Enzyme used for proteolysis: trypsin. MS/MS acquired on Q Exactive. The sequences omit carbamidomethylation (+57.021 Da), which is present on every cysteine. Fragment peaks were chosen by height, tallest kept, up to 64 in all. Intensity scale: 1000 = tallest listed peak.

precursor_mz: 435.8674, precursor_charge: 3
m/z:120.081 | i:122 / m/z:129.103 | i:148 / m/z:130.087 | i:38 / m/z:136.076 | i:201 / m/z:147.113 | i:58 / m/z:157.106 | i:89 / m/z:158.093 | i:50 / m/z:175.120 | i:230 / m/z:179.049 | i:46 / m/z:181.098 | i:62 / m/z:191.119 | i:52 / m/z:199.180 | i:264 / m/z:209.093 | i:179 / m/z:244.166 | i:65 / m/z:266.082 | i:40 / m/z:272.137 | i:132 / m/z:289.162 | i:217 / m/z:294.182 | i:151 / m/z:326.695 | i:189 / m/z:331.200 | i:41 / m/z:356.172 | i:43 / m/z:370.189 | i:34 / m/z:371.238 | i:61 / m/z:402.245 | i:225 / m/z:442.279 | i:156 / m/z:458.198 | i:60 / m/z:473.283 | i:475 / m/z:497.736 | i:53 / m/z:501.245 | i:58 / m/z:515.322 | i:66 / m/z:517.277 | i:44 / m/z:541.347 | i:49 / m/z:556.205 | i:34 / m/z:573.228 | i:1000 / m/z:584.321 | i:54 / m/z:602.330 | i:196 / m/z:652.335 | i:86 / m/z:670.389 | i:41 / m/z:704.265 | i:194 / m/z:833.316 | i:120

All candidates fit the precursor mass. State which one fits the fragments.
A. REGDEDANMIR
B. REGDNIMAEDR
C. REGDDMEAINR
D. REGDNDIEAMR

C, namely REGDDMEAINR.

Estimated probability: 0.99
Fragment matches: 158.093 -> y1-NH3, 175.120 -> y1, 272.137 -> y2-NH3, 289.162 -> y2, 402.245 -> y3, 458.198 -> b4, 473.283 -> y4, 556.205 -> b5-NH3, 573.228 -> b5, 584.321 -> y5-H2O, 602.330 -> y5, 704.265 -> b6, 833.316 -> b7